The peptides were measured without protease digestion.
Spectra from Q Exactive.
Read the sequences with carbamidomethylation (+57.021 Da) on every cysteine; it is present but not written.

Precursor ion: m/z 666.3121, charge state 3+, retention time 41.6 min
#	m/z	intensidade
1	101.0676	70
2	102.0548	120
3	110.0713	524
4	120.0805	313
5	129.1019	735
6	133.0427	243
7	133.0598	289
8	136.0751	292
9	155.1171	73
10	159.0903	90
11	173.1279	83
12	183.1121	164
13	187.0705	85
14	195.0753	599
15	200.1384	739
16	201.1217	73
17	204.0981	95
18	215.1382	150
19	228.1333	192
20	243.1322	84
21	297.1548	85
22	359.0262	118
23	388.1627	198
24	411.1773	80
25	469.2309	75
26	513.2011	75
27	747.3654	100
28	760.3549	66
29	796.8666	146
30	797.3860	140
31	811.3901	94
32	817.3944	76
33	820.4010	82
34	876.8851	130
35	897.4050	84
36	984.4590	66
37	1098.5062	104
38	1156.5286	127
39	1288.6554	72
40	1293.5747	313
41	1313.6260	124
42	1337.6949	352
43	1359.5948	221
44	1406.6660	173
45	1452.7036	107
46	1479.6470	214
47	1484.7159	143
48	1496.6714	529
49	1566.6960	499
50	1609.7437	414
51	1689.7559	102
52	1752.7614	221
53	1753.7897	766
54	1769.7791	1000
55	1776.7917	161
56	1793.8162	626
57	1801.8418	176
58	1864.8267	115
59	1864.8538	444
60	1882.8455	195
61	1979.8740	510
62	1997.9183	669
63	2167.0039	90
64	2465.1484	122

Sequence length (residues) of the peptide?
Its length is 17 residues.

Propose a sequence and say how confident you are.
  NLCLHFNPRFNAHGDAN (confidence 0.99)

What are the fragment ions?
H immonium at 110.07; F immonium at 120.08; C(cam) immonium at 133.04; y1 at 133.06; y2-NH3 at 187.07; a2 at 200.14; y2 at 204.10; b2 at 228.13; b3 at 388.16; internal CLH at 411.18; y5 at 513.20; y14-NH3²⁺ at 796.87; b13²⁺ at 811.39; y15-NH3²⁺ at 876.89; b15²⁺ at 897.41; y10 at 1098.51; y12 at 1359.59; y13-NH3 at 1479.65; b12 at 1484.72; y13 at 1496.67; y14 at 1609.74; y15-NH3 at 1752.76; y15 at 1769.78; b15-NH3 at 1776.79; b15 at 1793.82; b16 at 1864.85; y16 at 1882.85